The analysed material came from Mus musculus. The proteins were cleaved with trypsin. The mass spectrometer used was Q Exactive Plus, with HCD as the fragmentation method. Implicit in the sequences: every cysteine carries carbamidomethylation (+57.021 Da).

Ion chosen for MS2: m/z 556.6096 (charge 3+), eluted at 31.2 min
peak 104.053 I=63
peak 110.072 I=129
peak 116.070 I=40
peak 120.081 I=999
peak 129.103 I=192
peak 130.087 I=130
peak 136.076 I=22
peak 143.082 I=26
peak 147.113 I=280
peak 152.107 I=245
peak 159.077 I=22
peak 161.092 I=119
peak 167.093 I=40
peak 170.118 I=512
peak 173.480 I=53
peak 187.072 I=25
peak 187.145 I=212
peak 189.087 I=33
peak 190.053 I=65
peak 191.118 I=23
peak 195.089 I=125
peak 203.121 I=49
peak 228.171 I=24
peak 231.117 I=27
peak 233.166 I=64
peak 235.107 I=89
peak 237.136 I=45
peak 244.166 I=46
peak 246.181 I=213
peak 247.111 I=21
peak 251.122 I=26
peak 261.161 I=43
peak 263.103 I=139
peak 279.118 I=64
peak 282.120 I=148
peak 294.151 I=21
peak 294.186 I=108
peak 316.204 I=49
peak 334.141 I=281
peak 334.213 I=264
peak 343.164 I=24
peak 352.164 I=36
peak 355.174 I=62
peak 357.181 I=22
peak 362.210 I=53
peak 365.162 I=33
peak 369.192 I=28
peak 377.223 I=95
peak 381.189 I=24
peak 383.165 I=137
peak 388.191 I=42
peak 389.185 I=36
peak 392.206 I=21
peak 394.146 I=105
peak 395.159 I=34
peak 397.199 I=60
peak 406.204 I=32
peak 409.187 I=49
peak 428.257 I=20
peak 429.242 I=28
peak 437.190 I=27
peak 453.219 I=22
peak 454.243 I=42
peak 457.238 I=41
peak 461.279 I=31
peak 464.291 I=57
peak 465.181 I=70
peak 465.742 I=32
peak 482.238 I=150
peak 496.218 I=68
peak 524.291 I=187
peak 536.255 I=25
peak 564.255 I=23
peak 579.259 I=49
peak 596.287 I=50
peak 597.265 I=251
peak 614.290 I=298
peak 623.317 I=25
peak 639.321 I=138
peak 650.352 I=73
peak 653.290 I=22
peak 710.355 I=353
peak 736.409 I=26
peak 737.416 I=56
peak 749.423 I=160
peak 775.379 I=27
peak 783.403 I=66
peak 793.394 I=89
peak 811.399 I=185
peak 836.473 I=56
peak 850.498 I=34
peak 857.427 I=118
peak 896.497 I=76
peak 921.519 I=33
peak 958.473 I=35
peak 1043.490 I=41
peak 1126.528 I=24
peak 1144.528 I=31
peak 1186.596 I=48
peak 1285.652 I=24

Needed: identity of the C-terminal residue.
Lysine (K).

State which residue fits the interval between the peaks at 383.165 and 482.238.
The step is 99.073; valine (V) has residue mass 99.068 and matches it.

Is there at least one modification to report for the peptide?
Reportable modification: yes; hydroxyisobutyrylation on K7.

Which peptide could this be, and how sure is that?
TSGHVDK[hydroxyisobutyryl]FADFMVK
Assignment confidence: 0.90

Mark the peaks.
104.053: imm. M, 110.072: imm. H, 120.081: imm. F, 129.103: y1-H2O+, 130.087: y1-NH3+, 147.113: y1+, 159.077: AD-CO internal, 161.092: a2+, 167.093: GH-CO internal, 187.072: AD internal, 189.087: b2+, 195.089: GH internal, 203.121: MV-CO internal, 228.171: y2-H2O+, 231.117: MV internal, 235.107: DF-CO internal, 237.136: HV internal, 246.181: y2+, 251.122: FM-CO internal, 263.103: DF internal, 279.118: FM internal, 282.120: SGH internal, 334.141: FAD internal, 334.213: K[hydroxyisobutyryl]F-CO internal, 352.164: HVD internal, 355.174: a4+, 362.210: K[hydroxyisobutyryl]F internal, 365.162: b4-H2O+, 377.223: y3+, 381.189: SGHV internal, 383.165: b4+, 394.146: DFM internal, 397.199: b7-H2O++, 406.204: b7++, 409.187: GHVD internal, 454.243: a5+, 465.181: ADFM internal, 482.238: b5+, 524.291: y4+, 564.255: b10-NH3++, 579.259: b6-H2O+, 597.265: b6+, 639.321: y5+, 710.355: y6+, 775.379: y13-NH3++, 783.403: a7+, 793.394: b7-H2O+, 811.399: b7+, 857.427: y7+, 958.473: b8+, 1126.528: b10-H2O+, 1144.528: b10+, 1186.596: y9+, 1285.652: y10+